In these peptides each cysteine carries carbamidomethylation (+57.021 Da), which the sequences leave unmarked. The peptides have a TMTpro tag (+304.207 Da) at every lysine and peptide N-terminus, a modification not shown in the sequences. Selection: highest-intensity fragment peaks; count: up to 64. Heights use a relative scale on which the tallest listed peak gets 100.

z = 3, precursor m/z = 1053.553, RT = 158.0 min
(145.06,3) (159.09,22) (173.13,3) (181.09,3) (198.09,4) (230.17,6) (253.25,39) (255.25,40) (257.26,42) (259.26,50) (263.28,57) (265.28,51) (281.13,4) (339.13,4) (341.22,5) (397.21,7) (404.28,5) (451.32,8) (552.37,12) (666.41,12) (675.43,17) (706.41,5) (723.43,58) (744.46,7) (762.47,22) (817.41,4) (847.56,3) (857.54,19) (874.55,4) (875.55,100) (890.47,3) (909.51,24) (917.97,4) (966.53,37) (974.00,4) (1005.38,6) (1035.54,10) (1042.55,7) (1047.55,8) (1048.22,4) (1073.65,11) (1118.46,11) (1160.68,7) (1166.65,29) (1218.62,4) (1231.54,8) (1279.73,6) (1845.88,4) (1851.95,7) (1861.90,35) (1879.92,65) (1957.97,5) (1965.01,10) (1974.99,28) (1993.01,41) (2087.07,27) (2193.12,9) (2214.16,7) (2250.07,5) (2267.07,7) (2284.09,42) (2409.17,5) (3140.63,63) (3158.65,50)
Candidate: not identified
Precursor neutral mass: 3157.637 Da

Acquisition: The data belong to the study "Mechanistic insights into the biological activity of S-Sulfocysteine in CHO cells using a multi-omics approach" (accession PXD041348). The analysed material came from Cricetulus griseus. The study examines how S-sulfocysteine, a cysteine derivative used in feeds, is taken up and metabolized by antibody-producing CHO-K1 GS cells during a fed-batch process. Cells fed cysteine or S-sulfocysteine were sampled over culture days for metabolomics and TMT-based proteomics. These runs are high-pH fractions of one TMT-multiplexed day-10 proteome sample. Recorded for this sample: run type: fraction series; strain: CHO-K1 GS; material: cells; extract: tryptic peptides, high pH reversed-phase fraction; fraction: fraction 4. Proteins were digested with trypsin. Data acquired on timsTOF Pro.